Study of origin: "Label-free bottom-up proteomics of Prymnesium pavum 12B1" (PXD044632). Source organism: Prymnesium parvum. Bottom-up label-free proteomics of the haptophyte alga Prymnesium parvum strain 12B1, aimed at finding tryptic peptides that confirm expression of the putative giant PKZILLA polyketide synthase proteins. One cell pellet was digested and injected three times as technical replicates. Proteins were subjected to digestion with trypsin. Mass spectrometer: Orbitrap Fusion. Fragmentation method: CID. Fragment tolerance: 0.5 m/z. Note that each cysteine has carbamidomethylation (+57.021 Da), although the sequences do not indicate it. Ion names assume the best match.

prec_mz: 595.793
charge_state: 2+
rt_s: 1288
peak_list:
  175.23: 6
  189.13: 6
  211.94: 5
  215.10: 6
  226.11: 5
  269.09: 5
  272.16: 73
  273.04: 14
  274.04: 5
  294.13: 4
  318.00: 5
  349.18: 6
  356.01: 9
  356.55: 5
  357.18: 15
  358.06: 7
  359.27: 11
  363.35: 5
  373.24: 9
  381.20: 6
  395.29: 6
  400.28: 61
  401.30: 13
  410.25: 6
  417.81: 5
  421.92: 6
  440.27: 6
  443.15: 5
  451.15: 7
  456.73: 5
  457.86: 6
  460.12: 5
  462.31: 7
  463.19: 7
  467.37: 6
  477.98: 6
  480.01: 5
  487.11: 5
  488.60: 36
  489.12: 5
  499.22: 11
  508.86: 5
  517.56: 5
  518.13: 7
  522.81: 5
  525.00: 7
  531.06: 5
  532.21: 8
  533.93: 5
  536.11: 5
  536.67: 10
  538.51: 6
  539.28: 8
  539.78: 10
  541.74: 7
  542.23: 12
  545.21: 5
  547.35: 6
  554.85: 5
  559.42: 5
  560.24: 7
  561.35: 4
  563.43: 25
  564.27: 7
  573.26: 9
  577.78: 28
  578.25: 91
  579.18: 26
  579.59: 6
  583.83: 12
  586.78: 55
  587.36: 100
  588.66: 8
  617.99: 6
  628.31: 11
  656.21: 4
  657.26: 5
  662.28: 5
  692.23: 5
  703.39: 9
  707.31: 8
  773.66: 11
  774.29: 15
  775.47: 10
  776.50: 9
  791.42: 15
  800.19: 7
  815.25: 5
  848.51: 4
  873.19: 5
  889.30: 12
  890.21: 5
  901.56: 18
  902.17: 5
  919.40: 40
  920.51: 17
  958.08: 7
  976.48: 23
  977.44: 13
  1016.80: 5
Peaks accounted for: 175.23 y1+ | 272.16 y2+ | 400.28 y3+ | 499.22 y4+ | 628.31 y5+ | 889.30 y7+ | 976.48 y8+ | 488.60 y8++ | 539.28 y9++ | 215.10 b2+ | 563.43 b5+ | 692.23 b6+ | 791.42 b7+ | 919.40 b8+ | 545.21 b5-H2O+ | 774.29 b7-NH3+ | 586.78 precursor-H2O++ | 401.30 y3+ iso1 | 564.27 b5+ iso1 | 890.21 y7+ iso1 | 920.51 b8+ iso1 | 977.44 y8+ iso1
Leading candidate: LTSNM[+15.9949]EVQPR
Confidence: very strong
Mods: oxidation on M5
Theoretical neutral mass: 1189.5761 Da
Explained intensity: 38%
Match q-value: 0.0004
Precursor neutral mass: 1189.571 Da